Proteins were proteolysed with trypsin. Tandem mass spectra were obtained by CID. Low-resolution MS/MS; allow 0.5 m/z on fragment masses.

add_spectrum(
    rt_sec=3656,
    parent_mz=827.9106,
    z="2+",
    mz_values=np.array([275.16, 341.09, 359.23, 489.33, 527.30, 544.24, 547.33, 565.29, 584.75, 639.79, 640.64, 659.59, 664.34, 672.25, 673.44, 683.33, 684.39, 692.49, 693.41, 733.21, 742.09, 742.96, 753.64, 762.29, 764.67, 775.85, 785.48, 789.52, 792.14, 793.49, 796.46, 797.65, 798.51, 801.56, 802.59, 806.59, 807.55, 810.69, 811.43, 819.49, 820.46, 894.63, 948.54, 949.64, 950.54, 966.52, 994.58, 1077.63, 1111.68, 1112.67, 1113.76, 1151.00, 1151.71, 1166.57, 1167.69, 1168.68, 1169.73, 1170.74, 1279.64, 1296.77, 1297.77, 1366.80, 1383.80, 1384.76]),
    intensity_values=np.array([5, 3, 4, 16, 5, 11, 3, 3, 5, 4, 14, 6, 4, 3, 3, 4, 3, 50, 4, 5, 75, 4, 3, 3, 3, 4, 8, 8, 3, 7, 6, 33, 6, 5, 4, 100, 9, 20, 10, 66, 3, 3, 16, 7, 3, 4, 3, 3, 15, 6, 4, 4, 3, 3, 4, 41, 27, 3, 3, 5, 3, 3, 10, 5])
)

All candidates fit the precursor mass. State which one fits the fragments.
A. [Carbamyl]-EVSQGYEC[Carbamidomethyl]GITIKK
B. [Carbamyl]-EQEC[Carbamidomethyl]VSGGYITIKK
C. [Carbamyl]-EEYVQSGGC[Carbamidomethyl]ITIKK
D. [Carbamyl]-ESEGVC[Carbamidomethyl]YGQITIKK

[Carbamyl]-EVSQGYEC[Carbamidomethyl]GITIKK, option A. Totals of matched b and y ions: 15 for A, 6 for B, 7 for C and 5 for D.

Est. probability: 0.90
Identified fragments: 275.16 y2 +KK, 489.33 y4 +TI, 659.59 y6 +GI, 819.49 y7 +C[Carbamidomethyl], 948.54 y8 +E, 1111.68 y9 +Y, 1168.68 y10 +G, 1296.77 y11 +Q, 1383.80 y12 +S, 692.49 y12++, 742.09 y13++ +V, 359.23 b3 +[Carbamyl]-EVS, 544.24 b5 +QG, 1166.57 b10, 801.56 y7-H2O, 1151.71 y10-NH3, 1279.64 y11-NH3, 1366.80 y12-NH3, 341.09 b3-H2O, 527.30 b5-NH3, 820.46 y7 isotope, 949.64 y8 isotope, 1112.67 y9 isotope, 1169.73 y10 isotope, 1297.77 y11 isotope, 1384.76 y12 isotope